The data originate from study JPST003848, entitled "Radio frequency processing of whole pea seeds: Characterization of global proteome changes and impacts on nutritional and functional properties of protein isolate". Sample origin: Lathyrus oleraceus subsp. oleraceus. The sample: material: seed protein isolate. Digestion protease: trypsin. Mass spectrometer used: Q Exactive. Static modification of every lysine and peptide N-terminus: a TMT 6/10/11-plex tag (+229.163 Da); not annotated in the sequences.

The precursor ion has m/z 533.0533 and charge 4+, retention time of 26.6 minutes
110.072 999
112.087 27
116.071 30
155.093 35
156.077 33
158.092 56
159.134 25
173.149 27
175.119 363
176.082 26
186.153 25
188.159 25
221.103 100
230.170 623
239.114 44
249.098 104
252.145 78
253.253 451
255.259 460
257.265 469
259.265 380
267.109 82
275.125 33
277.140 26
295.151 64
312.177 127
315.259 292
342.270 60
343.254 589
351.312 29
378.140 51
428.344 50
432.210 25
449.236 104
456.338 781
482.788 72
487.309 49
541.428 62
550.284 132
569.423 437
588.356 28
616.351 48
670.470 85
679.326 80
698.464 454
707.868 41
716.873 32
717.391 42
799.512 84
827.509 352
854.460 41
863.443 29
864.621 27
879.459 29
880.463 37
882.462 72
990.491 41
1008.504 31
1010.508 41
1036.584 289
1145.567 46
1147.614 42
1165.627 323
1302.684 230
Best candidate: ILLEEHEKETHHR
Conf.: almost certain
Molecular formula: C88[13C]8H155N25[15N]2O27
Precursor mass error: +2.2 ppm
Explained intensity: 73%
Precursor neutral mass: 2128.184 Da
Order not fixed by the main ion series: none
Interpreted peaks:
- 110.072: immonium H
- 456.338: b2
- 230.170: cleaved tag
- 343.254: b1
- 698.464: b4
- 569.423: b3
- 175.119: y1
- 827.509: b5
- 1165.627: y7
- 315.259: a1
- 1036.584: y6
- 1302.684: y8
- 550.284: y4
- 312.177: y2
- 449.236: y3
- 249.098: int(EH-H2O)
- 221.103: int(TH-H2O)
- 670.470: a4
- 799.512: a5
- 267.109: int(EH)
- 679.326: y5
- 482.788: b6 2+
- 295.151: y2-NH3
- 541.428: a3
- 158.092: y1-NH3
- 428.344: a2
- 487.309: int(EK)
- 616.351: int(EKE)
- 239.114: int(TH)
- 1147.614: y7-H2O
- 275.125: int(HH)
- 588.356: int(KET)
- 112.087: immonium R-NH3
- 432.210: y3-NH3